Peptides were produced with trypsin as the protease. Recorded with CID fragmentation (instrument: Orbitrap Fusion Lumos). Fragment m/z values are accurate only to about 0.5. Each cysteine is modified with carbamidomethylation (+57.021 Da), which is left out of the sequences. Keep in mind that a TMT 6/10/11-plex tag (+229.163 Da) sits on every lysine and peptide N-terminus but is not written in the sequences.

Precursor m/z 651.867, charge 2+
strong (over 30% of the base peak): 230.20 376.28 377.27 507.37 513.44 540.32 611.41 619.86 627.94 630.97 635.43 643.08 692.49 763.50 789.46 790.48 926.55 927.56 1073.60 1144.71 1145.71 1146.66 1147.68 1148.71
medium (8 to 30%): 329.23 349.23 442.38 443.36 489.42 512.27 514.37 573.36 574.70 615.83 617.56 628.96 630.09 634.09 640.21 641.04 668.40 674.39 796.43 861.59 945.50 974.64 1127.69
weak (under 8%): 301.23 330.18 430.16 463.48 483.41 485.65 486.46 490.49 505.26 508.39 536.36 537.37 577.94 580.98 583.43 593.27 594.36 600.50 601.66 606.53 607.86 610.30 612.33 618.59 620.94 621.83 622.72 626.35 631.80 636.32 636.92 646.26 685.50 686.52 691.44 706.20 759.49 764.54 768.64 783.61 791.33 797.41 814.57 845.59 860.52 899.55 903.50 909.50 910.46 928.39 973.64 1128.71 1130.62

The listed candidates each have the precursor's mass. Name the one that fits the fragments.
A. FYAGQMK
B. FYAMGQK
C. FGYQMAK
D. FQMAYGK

Option: A; peptide: FYAGQMK. Matches among the b and y ions: 12 for A, 9 for B, 7 for C and 7 for D.

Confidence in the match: high, 99%
Matched peaks: 376.28 (y1 +K) | 507.37 (y2 +M) | 635.43 (y3 +Q) | 692.49 (y4 +G) | 763.50 (y5 +A) | 926.55 (y6 +Y) | 377.27 (b1 +F) | 540.32 (b2 +Y) | 611.41 (b3 +A) | 668.40 (b4 +G) | 796.43 (b5 +Q) | 489.42 (y2-H2O) | 674.39 (y4-H2O) | 349.23 (a1) | 512.27 (a2) | 583.43 (a3) | 899.55 (a6) | 643.08 (parent-H2O++) | 490.49 (y2-H2O isotope) | 508.39 (y2 isotope) | 612.33 (b3 isotope) | 636.32 (y3 isotope) | 764.54 (y5 isotope) | 797.41 (b5 isotope)